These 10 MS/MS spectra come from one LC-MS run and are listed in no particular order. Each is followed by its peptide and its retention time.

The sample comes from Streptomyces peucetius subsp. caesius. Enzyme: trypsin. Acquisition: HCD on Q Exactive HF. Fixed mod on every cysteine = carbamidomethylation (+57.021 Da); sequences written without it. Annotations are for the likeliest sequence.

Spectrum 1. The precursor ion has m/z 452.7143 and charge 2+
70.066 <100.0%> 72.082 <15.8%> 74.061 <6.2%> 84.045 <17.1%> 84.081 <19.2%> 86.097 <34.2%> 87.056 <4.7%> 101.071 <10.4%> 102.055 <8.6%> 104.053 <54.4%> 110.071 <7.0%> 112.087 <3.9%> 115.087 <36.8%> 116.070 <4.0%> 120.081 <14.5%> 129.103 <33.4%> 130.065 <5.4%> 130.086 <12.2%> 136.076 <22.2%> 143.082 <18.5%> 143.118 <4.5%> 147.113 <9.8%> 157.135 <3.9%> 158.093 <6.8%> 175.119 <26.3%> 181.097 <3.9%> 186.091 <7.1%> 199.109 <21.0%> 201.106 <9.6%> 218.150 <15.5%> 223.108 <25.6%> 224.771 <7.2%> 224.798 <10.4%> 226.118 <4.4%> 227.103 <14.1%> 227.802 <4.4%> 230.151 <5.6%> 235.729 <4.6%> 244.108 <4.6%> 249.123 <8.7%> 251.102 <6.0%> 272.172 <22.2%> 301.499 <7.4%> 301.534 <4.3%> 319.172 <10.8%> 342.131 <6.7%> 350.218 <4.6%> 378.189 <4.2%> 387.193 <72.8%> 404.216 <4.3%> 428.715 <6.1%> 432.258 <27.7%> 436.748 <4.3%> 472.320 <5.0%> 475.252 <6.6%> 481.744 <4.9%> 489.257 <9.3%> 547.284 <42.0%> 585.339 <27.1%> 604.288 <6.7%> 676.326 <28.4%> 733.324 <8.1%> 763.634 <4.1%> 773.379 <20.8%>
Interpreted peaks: 175.119 -> y1+, 319.172 -> y3+, 432.258 -> y4+, 547.284 -> y5+, 676.326 -> y6+, 773.379 -> y7+, 387.193 -> y7++, 158.093 -> y1-NH3+, 378.189 -> y7-H2O++, 201.106 -> a2+, 199.109 -> internal PE-CO, 227.103 -> internal PE, 342.131 -> internal PED, 70.066 -> P immonium, 84.045 -> E-H2O immonium, 86.097 -> L/I immonium, 102.055 -> E immonium, 104.053 -> M immonium, 112.087 -> R-NH3 immonium
Proposed sequence: MPEDLSGR [0.99]
Retention time: 24.5 min

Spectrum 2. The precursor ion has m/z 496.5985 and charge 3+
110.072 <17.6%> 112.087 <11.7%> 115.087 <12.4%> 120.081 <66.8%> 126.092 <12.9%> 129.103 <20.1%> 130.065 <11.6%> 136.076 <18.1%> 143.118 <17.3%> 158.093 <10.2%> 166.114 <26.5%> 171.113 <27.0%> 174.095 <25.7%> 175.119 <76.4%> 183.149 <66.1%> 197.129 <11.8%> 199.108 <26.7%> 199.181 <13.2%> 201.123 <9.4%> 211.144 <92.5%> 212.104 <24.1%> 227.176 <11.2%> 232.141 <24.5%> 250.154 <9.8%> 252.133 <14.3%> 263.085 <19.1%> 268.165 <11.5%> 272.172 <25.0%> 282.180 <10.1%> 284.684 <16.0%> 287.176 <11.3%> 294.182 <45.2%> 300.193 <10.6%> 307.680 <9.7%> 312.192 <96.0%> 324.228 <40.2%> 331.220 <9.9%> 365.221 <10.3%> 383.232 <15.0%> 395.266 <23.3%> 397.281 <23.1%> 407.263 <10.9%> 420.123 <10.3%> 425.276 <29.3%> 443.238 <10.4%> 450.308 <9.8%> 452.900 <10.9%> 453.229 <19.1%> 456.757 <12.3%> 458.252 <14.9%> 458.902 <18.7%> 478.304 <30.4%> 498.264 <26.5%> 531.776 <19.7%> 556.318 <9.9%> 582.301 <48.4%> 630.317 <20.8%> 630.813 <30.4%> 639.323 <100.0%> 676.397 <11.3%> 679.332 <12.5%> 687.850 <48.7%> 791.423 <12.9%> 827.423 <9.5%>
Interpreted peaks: 175.119 -> y1+, 458.252 -> y3+, 307.680 -> y4++, 531.776 -> y8++, 582.301 -> y9++, 639.323 -> y10++, 687.850 -> y11++, 458.902 -> y11+++, 211.144 -> b2+, 158.093 -> y1-NH3+, 827.423 -> y6-NH3+, 630.317 -> y10-H2O++, 630.813 -> y10-NH3++, 679.332 -> y11-NH3++, 183.149 -> a2+, 212.104 -> internal PN, 112.087 -> R-NH3 immonium, 120.081 -> F immonium
Proposed sequence: LPNTAFTERPWR [0.99]
Retention time: 41.2 min

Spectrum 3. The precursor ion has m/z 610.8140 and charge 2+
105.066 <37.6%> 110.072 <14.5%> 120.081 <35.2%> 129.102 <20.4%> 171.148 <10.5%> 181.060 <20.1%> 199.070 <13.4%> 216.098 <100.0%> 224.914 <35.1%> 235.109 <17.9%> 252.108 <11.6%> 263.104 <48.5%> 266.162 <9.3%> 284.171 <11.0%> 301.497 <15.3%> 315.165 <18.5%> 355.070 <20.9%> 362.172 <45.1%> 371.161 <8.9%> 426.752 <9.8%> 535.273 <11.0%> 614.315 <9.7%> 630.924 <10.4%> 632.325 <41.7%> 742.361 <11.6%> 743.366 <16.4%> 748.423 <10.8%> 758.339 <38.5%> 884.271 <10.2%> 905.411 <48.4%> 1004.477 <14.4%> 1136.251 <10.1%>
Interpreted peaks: 284.171 -> y2+, 535.273 -> y4+, 632.325 -> y5+, 263.104 -> b2+, 362.172 -> b3+, 129.102 -> y1-H2O+, 266.162 -> y2-H2O+, 743.366 -> y6-NH3+, 235.109 -> a2+, 110.072 -> H immonium, 120.081 -> F immonium
Proposed sequence: FDVVQPHNHK [0.99]
Probable co-eluting peptide: SQVFSEETHR (2+, m/z 610.29): 216.098 -> b2+, 315.165 -> b3+, 758.339 -> y6+, 905.411 -> y7+, 1004.477 -> y8+
Retention time: 22.1 min

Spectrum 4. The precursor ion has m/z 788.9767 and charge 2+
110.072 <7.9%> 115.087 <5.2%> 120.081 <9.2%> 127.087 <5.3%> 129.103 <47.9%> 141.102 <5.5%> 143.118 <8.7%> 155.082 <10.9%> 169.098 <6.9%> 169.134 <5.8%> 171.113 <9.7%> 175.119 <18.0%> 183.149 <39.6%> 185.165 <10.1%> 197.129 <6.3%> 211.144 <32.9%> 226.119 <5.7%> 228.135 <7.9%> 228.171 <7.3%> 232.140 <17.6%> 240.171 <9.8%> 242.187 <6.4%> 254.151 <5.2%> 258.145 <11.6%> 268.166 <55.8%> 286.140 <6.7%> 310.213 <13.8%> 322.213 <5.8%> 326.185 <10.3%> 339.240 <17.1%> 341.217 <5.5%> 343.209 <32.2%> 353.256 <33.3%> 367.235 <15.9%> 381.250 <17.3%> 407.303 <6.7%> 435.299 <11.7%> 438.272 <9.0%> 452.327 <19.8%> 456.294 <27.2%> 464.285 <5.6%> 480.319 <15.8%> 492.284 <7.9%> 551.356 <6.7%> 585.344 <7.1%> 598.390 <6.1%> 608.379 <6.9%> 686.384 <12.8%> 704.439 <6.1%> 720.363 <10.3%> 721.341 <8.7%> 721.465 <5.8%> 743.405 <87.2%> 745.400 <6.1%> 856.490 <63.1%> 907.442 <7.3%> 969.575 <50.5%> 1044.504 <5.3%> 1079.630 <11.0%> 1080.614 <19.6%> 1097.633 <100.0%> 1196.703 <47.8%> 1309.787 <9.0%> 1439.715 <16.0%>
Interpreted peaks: 175.119 -> y1+, 343.209 -> y3+, 456.294 -> y4+, 686.384 -> y6+, 743.405 -> y7+, 856.490 -> y8+, 969.575 -> y9+, 1097.633 -> y10+, 1196.703 -> y11+, 1309.787 -> y12+, 171.113 -> b2+, 268.166 -> b3+, 381.250 -> b4+, 480.319 -> b5+, 608.379 -> b6+, 721.465 -> b7+, 326.185 -> y3-NH3+, 1079.630 -> y10-H2O+, 1080.614 -> y10-NH3+, 704.439 -> b7-NH3+, 143.118 -> a2+, 240.171 -> a3+, 353.256 -> a4+, 452.327 -> a5+, 127.087 -> internal GP-CO, 141.102 -> internal PA-CO, 155.082 -> internal GP, 169.098 -> internal PA, 183.149 -> internal PL-CO, 211.144 -> internal PL, 228.135 -> internal VQ, 310.213 -> internal PLV, 341.217 -> internal LVQ, 367.235 -> internal GPLV, 438.272 -> internal PLVQ, 551.356 -> internal PLVQL
Proposed sequence: LGPLVQLLGTELPAR [0.99]
Retention time: 65.0 min

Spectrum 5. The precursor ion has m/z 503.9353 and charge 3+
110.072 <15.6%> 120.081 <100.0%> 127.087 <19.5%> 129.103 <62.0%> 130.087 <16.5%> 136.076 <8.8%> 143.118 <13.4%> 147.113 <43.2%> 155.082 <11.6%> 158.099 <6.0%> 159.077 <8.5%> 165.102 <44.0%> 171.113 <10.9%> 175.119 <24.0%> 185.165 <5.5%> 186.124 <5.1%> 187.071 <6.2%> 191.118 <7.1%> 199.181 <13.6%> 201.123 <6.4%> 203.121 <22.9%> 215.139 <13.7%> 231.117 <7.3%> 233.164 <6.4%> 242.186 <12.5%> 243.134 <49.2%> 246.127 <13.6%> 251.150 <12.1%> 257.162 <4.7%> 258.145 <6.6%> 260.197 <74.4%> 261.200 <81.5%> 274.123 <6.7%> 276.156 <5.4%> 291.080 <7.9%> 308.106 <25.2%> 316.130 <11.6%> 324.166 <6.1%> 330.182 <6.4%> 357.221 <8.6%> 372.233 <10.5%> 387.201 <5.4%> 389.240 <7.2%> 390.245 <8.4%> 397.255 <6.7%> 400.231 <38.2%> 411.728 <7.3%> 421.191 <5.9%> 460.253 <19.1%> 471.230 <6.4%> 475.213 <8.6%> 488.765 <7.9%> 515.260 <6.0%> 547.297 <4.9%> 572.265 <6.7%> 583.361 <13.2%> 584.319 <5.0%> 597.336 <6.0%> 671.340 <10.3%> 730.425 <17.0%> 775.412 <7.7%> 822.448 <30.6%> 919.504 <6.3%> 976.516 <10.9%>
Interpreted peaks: 147.113 -> y1+, 276.156 -> y2+, 389.240 -> y3+, 597.336 -> y5+, 822.448 -> y7+, 411.728 -> y7++, 919.504 -> y8+, 460.253 -> y8++, 976.516 -> y9+, 488.765 -> y9++, 308.106 -> b2+, 421.191 -> b3+, 129.103 -> y1-H2O+, 130.087 -> y1-NH3+, 258.145 -> y2-H2O+, 547.297 -> internal PQAHI, 110.072 -> H immonium, 120.081 -> F immonium
Proposed sequence: FCLLGPPQAHIEK [0.99]
Retention time: 44.7 min

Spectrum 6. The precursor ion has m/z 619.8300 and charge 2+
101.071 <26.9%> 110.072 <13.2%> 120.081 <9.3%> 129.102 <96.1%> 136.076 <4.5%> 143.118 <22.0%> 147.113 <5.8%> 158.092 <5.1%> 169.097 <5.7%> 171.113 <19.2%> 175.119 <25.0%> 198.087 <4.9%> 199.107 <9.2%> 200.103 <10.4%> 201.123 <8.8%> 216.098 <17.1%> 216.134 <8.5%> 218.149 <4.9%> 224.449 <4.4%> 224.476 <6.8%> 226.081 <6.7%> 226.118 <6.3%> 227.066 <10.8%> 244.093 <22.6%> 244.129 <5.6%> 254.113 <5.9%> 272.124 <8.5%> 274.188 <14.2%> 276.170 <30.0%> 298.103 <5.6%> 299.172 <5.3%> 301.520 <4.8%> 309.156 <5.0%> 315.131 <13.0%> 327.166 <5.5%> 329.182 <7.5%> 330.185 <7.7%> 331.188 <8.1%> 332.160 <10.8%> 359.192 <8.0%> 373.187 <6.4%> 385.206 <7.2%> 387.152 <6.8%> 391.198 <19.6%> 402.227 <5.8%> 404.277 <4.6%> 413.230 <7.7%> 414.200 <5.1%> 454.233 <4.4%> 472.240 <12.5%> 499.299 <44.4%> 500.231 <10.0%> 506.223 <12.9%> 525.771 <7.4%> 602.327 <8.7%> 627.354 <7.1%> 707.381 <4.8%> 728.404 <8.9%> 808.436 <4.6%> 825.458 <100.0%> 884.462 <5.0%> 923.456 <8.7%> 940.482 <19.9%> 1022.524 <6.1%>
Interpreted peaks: 175.119 -> y1+, 499.299 -> y4+, 627.354 -> y5+, 728.404 -> y6+, 825.458 -> y7+, 413.230 -> y7++, 940.482 -> y8+, 171.113 -> b2+, 299.172 -> b3+, 414.200 -> b4+, 158.092 -> y1-NH3+, 808.436 -> y7-NH3+, 923.456 -> y8-NH3+, 525.771 -> y9-H2O++, 143.118 -> a2+, 309.156 -> internal PTQ-H2O, 315.131 -> internal AQD, 327.166 -> internal PTQ, 101.071 -> Q immonium
Proposed sequence: VAQDPTQPNLR [0.99]
Retention time: 23.9 min

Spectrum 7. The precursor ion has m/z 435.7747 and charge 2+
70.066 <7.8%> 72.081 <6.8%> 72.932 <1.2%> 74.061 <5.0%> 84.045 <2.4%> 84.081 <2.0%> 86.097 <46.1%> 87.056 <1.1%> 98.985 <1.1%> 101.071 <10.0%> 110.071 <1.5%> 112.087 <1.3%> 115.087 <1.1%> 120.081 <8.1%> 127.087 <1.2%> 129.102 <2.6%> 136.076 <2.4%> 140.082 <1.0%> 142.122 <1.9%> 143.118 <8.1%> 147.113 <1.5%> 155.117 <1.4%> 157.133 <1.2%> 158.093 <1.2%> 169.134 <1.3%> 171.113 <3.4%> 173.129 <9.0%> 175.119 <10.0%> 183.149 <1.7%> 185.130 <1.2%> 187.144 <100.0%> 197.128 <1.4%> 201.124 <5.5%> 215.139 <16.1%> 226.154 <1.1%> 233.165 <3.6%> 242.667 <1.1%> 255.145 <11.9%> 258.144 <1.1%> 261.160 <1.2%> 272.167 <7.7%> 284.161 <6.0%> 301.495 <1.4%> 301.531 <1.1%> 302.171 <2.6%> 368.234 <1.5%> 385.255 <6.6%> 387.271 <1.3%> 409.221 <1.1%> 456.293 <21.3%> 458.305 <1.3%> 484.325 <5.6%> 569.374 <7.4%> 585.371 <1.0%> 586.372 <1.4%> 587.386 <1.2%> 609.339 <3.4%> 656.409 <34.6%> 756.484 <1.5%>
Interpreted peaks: 175.119 -> y1+, 385.255 -> y3+, 456.293 -> y4+, 569.374 -> y5+, 656.409 -> y6+, 215.139 -> b2+, 302.171 -> b3+, 158.093 -> y1-NH3+, 255.145 -> y2-NH3+, 368.234 -> y3-NH3+, 197.128 -> b2-H2O+, 284.161 -> b3-H2O+, 74.061 -> a1+, 187.144 -> a2+, 157.133 -> internal LA-CO, 173.129 -> internal LS-CO, 185.130 -> internal LA, 201.124 -> internal LS, 70.066 -> P immonium, 86.097 -> L/I immonium, 112.087 -> R-NH3 immonium
Proposed sequence: TLSLALPR [0.99]
Retention time: 45.5 min

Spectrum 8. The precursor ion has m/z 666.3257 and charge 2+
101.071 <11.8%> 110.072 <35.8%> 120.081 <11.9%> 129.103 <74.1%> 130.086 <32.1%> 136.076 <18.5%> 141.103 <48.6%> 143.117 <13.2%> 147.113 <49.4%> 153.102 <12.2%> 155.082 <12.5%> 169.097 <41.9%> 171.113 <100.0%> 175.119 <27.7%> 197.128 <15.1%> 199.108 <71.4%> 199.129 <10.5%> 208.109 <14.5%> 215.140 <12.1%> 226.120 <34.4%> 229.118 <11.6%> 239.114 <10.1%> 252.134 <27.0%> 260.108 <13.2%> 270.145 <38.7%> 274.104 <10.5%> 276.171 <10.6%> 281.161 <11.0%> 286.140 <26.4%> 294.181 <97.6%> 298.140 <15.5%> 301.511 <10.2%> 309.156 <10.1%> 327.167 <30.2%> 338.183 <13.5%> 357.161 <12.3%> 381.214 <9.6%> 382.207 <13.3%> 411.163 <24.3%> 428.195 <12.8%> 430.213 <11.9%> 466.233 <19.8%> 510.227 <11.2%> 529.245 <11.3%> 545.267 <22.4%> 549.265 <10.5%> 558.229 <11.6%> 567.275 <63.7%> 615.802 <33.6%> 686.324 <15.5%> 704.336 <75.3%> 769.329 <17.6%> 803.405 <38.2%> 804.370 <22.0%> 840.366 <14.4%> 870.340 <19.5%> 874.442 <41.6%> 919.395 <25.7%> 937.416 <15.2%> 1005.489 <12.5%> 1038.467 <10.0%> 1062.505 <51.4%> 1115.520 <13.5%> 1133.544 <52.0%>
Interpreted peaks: 147.113 -> y1+, 294.181 -> y2+, 466.233 -> y4+, 567.275 -> y5+, 704.336 -> y6+, 803.405 -> y7+, 874.442 -> y8+, 1005.489 -> y9+, 1062.505 -> y10+, 1133.544 -> y11+, 615.802 -> y12++, 199.108 -> b2+, 270.145 -> b3+, 327.167 -> b4+, 529.245 -> b6+, 1038.467 -> b11+, 129.103 -> y1-H2O+, 130.086 -> y1-NH3+, 276.171 -> y2-H2O+, 549.265 -> y5-H2O+, 686.324 -> y6-H2O+, 252.134 -> b3-H2O+, 309.156 -> b4-H2O+, 171.113 -> a2+, 141.103 -> internal PA-CO, 169.097 -> internal PA, 226.120 -> internal PAG, 239.114 -> internal HT, 260.108 -> internal AGM, 274.104 -> internal TGD, 338.183 -> internal VHT, 357.161 -> internal PAGM, 411.163 -> internal HTGD, 428.195 -> internal PAGMA, 110.072 -> H immonium, 120.081 -> F immonium
Proposed sequence: TPAGMAVHTGDFK [0.99]
Retention time: 29.8 min

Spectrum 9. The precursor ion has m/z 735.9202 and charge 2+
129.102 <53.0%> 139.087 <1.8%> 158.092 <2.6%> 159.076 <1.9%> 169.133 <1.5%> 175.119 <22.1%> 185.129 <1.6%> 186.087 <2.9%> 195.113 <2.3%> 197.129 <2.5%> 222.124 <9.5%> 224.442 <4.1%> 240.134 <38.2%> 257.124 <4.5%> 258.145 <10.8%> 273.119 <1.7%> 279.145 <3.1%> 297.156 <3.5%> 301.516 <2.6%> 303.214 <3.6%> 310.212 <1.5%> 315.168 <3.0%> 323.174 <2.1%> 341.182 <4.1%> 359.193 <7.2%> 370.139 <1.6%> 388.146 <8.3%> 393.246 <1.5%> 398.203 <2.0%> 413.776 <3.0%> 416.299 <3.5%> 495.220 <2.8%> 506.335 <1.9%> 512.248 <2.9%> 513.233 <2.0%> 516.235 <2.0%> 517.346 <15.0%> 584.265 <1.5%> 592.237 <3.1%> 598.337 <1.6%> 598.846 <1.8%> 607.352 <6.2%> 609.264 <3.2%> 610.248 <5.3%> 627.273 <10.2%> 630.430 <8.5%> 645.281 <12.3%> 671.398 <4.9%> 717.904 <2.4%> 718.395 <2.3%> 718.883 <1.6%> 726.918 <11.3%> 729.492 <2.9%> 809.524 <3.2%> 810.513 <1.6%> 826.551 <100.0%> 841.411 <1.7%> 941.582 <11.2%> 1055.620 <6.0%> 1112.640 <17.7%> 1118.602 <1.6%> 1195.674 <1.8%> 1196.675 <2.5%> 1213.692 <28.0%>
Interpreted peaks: 175.119 -> y1+, 303.214 -> y2+, 416.299 -> y3+, 517.346 -> y4+, 630.430 -> y5+, 729.492 -> y6+, 826.551 -> y7+, 413.776 -> y7++, 941.582 -> y8+, 1055.620 -> y9+, 1112.640 -> y10+, 1213.692 -> y11+, 607.352 -> y11++, 671.398 -> y12++, 258.145 -> b2+, 359.193 -> b3+, 645.281 -> b6+, 841.411 -> b8+, 158.092 -> y1-NH3+, 809.524 -> y7-NH3+, 1195.674 -> y11-H2O+, 1196.675 -> y11-NH3+, 598.337 -> y11-H2O++, 240.134 -> b2-H2O+, 341.182 -> b3-H2O+, 398.203 -> b4-H2O+, 512.248 -> b5-H2O+, 513.233 -> b5-NH3+, 627.273 -> b6-H2O+, 726.918 -> precursor-H2O++, 159.076 -> internal TG, 169.133 -> internal PV-CO, 197.129 -> internal PV, 273.119 -> internal TGN, 310.212 -> internal PVI, 388.146 -> internal TGND
Proposed sequence: EKTGNDPVITLKR [0.99]
Retention time: 26.7 min

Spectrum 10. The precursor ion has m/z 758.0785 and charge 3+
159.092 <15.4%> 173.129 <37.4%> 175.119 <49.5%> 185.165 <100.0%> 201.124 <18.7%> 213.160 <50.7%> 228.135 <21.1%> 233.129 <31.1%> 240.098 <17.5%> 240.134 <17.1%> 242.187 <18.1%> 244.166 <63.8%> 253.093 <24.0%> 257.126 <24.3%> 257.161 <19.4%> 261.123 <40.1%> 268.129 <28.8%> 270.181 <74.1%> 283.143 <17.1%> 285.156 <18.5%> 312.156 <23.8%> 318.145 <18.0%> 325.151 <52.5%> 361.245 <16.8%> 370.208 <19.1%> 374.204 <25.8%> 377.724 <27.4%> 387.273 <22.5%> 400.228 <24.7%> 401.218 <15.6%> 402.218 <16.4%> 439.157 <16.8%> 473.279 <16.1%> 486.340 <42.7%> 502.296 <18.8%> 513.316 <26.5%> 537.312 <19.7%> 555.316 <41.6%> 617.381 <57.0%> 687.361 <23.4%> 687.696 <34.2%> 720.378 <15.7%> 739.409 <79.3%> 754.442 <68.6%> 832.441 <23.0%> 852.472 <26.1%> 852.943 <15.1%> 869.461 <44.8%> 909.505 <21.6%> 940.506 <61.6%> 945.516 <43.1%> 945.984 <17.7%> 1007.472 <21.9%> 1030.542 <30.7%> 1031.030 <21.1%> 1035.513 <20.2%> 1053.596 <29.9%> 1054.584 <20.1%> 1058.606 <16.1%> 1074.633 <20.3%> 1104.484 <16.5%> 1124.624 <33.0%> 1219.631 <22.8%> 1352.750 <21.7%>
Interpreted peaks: 175.119 -> y1+, 387.273 -> y3+, 486.340 -> y4+, 617.381 -> y5+, 754.442 -> y6+, 377.724 -> y6++, 869.461 -> y7+, 940.506 -> y8+, 1053.596 -> y9+, 1124.624 -> y10+, 1352.750 -> y12+, 1030.542 -> y19++, 687.361 -> y19+++, 720.378 -> y20+++, 213.160 -> b2+, 270.181 -> b3+, 1035.513 -> b10+, 1219.631 -> b12+, 185.165 -> a2+, 242.187 -> a3+, 228.135 -> internal GIG, 253.093 -> internal HD, 439.157 -> internal GEHD, 687.696 -> y19+++ isotope
Proposed sequence: IVGIGEHDVDLALADHMVVLR [0.99]
Retention time: 58.5 min